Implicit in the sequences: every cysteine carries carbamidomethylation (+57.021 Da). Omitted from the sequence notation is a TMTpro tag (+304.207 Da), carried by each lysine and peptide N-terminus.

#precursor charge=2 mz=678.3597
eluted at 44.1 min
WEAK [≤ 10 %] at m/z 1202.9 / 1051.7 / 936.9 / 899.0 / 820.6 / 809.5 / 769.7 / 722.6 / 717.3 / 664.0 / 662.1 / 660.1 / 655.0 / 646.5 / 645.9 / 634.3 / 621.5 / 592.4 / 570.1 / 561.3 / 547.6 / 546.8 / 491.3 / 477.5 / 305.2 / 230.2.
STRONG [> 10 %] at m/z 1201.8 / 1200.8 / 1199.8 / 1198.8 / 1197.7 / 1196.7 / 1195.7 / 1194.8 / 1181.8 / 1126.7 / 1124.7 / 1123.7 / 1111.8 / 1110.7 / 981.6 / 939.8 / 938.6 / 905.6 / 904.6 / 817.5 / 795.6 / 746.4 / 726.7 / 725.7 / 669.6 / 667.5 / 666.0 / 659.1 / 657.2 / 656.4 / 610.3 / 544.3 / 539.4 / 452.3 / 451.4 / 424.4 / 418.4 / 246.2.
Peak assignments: y2 +AR 246.2 | y4 +WE 561.3 | y6 +GQ 746.4 | y7 +A 817.5 | y8 +S 904.6 | b1 +F 452.3 | b2 +S 539.4 | b3 +A 610.3 | b4 +G 667.5 | b5 +Q 795.6 | b6 +W 981.6 | b7 +E 1110.7 | b8 +A 1181.8 | y4-17 544.3 | b3-18 592.4 | a1 424.4 | precursor-18^2+ 669.6 | y8 M+1 905.6 | b7 M+1 1111.8
ID: FSAGQWEAR
How sure: 99%
Other contenders: none
PTMs: only the fixed ones
Molecular formula: C55[13C]7H91N15[15N]2O17
Precursor mass error: +6.9 ppm
Intensity explained: 34%
Source protein: Ribosomal biogenesis protein LAS1L (LAS1L, Q9Y4W2)
Protein's organism: Homo sapiens
Residues the ladder does not order: none

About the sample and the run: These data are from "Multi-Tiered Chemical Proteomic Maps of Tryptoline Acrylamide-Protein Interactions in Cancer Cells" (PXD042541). Derived from Homo sapiens. Experimental condition: strain: Ramos; material: cells. The protease used was trypsin. The experiment used CID for fragmentation. Expect fragment mass errors of up to 0.5 m/z.